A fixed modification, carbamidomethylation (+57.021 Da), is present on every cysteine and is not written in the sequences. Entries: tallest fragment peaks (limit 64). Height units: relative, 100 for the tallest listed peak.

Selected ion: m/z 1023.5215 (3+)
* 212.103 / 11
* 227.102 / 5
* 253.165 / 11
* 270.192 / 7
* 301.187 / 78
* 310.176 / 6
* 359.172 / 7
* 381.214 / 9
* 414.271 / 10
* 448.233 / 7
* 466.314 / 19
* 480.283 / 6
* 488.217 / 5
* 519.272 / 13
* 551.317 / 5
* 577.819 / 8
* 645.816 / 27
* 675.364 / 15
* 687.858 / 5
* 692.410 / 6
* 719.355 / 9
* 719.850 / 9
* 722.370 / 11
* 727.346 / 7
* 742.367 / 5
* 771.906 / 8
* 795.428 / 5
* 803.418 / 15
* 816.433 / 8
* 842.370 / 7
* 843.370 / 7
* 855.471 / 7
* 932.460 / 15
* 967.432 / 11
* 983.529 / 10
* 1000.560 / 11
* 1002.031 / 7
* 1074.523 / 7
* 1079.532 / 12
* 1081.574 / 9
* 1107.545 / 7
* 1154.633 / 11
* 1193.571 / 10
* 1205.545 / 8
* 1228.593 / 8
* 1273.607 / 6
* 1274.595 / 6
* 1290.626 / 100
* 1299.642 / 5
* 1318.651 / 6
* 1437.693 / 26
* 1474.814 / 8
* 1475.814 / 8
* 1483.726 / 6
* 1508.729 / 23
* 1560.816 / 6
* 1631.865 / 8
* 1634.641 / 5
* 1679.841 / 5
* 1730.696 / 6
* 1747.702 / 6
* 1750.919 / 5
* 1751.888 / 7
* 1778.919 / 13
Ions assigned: 212.103 [int(PN)] | 227.102 [int(PE)] | 253.165 [b2-17] | 270.192 [b2] | 359.172 [int(FPN)] | 448.233 [y3] | 466.314 [b4] | 488.217 [int(PNFE)] | 519.272 [y4] | 577.819 [b9^2] | 645.816 [y11^2] | 675.364 [y6] | 687.858 [b11^2] | 692.410 [b6] | 719.355 [y12^2] | 719.850 [y12^2 iso1] | 722.370 [b12-18^2] | 771.906 [b13-18^2] | 803.418 [y7] | 816.433 [b14^2] | 855.471 [b7] | 932.460 [y8] | 983.529 [b8] | 1079.532 [y9] | 1107.545 [y19^2] | 1154.633 [b9] | 1193.571 [y10] | 1273.607 [y11-17] | 1290.626 [y11] | 1437.693 [y12] | 1508.729 [y13] | 1560.816 [b13] | 1631.865 [b14] | 1750.919 [a15] | 1778.919 [b15]
Match: IRPVPEYQK[+43.0058]YGSVAFPNFEQGVACLR (confident, 99%)
Modifications: carbamylation on K9
Precursor mass error: +2.9 ppm
Explained intensity: 63%
Backbone bonds with an ion: 17 of 25
Source protein: Alkyldihydroxyacetonephosphate synthase, peroxisomal (AGPS, O00116)
Residues: 381-406
Observed mass: 3067.543 Da
Order taken from the database: I1-R2, P3-V4, P5-E6, Y10-G11, S12-V13, G21-V22, C24-R26

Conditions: In terms of species, the sample is from Homo sapiens. Sample details: strain: LoVo. Peptides were generated by digestion with trypsin. Fragmentation was carried out by HCD.